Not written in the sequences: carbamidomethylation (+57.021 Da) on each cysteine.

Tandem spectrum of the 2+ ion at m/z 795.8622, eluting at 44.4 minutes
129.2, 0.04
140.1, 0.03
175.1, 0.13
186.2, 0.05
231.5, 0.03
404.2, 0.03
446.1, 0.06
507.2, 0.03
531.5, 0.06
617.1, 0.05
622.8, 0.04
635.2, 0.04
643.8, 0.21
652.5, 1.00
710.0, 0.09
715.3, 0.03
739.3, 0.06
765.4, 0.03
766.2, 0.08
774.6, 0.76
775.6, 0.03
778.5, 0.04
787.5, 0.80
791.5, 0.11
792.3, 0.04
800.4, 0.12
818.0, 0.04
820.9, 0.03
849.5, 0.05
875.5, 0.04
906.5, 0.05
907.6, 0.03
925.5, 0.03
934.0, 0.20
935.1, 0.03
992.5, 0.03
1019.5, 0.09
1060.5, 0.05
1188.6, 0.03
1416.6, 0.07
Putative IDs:
#1 [Carbamyl]-EDQRIDMEQVER | fair
Measured neutral mass: 1589.710 Da
Fragment assignments:
652.5: y10++
175.1: y1
800.4: b6
791.5: y6
1019.5: y8
710.0: y11++
1416.6: b11
531.5: y4
1060.5: b8
906.5: y7
792.3: y6 isotope
1188.6: b9
907.6: y7 isotope

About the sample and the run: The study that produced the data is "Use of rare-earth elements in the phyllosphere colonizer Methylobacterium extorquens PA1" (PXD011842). Sample: Methylorubrum extorquens PA1. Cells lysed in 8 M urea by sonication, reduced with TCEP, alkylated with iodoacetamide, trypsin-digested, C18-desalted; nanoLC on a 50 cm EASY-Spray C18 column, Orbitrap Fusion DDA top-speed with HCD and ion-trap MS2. Recorded for this sample: strain: PA1; material: bacterial cells. The digest was prepared with trypsin. The peptide ions were fragmented by HCD; the mass spectrometer was Orbitrap Fusion. The fragment scans are low resolution (about ±0.5 m/z).